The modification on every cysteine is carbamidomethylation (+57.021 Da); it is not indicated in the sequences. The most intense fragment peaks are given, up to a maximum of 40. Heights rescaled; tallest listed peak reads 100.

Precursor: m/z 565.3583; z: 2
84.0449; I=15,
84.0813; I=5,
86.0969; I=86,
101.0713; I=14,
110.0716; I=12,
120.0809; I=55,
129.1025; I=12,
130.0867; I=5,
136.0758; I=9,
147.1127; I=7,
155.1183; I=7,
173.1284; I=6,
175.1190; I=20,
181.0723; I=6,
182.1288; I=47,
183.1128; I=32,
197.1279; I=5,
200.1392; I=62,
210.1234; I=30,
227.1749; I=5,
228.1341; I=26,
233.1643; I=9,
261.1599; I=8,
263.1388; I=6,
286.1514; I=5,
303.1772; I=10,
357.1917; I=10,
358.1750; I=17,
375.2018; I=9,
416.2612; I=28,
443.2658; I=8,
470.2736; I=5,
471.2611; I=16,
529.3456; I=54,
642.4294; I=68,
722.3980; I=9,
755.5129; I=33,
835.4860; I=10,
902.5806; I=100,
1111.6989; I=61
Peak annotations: 84.0449 (immonium Q-17), 86.0969 (immonium L/I), 101.0713 (a1), 120.0809 (immonium F), 175.1190 (y1), 200.1392 (a2), 210.1234 (b2-18), 227.1749 (int(LL)), 228.1341 (b2), 233.1643 (int(FL-28)), 261.1599 (int(FL)), 286.1514 (y2-17), 303.1772 (y2), 357.1917 (b3-18), 358.1750 (b3-17), 375.2018 (b3), 416.2612 (y3), 470.2736 (b4-18), 471.2611 (b4-17), 529.3456 (y4), 642.4294 (y5), 755.5129 (y6), 902.5806 (y7)
Putative peptide: QVFLLLLQR
Match confidence: firm
Competing matches: none
Mods: none | Mass error: +0.1 ppm | Explained intensity: 73% | Backbone bonds with an ion: 7 of 8 | Source protein: Exportin-2 (NEMVEDRAFT_v1g185581, A7S4K7) | Species: Nematostella vectensis | Order not fixed by the main ion series: Q1-V2

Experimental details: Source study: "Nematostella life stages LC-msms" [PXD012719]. organism=Nematostella vectensis. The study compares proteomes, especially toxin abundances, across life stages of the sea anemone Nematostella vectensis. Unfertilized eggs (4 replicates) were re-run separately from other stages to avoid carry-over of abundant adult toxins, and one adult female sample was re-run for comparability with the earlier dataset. Enzyme used for proteolysis: trypsin. Instrument of acquisition: Q Exactive. Peaks come from MaxQuant's processed lists, in which most multiply charged fragments are given as 1+.